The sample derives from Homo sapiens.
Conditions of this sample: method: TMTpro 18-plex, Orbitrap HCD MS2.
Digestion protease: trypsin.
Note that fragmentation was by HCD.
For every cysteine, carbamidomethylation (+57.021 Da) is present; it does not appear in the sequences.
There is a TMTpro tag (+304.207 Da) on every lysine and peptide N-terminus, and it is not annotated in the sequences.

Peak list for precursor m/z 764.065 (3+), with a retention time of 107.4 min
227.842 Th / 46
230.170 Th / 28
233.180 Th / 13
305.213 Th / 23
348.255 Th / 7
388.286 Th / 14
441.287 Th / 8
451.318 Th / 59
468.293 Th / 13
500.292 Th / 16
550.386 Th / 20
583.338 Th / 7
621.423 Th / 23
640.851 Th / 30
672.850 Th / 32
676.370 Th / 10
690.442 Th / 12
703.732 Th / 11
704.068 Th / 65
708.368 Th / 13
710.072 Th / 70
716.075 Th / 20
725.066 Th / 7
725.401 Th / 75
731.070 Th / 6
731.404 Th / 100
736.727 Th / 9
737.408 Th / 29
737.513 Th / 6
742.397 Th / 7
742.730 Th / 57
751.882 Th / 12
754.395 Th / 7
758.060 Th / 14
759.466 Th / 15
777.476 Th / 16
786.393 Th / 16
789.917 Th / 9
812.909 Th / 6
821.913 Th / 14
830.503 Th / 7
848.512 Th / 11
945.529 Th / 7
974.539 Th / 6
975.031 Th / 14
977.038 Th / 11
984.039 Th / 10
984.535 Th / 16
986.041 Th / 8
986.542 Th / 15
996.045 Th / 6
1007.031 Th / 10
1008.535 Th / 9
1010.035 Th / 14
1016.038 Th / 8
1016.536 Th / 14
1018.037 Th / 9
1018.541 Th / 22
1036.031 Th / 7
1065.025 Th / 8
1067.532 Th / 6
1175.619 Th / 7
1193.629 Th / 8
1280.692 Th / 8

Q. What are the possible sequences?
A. KM(+15.99)DETDASS(+79.97)AVK 0.98

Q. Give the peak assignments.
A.
y(1)+: 451.32
y(2)+: 550.39
y(3)+: 621.42
b(1)+: 737.51
b(3)++: 500.29
b(6)++: 672.85
b(7)++: 708.37
b(8)++: 751.88
y(4)-H3PO4+: 690.44
y(5)-H3PO4+: 777.48
y(6)-H3PO4+: 848.51
y(9)-H3PO4+: 1193.63
b(6)-CH4SO+: 1280.69
b(9)-H3PO4++: 786.39
b(10)-H3PO4++: 821.91
prec-H3PO4+++: 731.40
prec-CH4SO+++: 742.73
prec-H2O+++: 758.06
intact tag: 305.21

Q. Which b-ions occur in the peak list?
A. b1, b3, b6, b7 and b8.

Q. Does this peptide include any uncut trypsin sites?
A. Missed sites: 1, after K1.